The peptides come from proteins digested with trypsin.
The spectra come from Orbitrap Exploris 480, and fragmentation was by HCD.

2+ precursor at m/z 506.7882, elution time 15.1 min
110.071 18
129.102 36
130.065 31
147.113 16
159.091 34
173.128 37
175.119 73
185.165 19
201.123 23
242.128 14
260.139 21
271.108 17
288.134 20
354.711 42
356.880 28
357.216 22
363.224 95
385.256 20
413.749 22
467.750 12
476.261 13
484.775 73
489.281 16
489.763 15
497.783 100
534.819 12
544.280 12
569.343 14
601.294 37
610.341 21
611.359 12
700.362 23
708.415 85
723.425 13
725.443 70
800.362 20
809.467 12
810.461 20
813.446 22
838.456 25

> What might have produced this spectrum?
WTPSRPLR [0.95]

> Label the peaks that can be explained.
- 159.091: Imm-W
- 175.119: y1+
- 260.139: a2+
- 288.134: b2+
- 354.711: y6-NH3++
- 363.224: y6++
- 385.256: y3+
- 413.749: y7++
- 497.783: precursor-H2O++
- 611.359: y5-NH3+
- 708.415: y6-NH3+
- 725.443: y6+
- 809.467: y7-NH3+
- 810.461: a7+
- 838.456: b7+

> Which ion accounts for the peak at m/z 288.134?
The m/z 288.134 peak is b2+, meaning the first 2 residues (WT), charge 1+.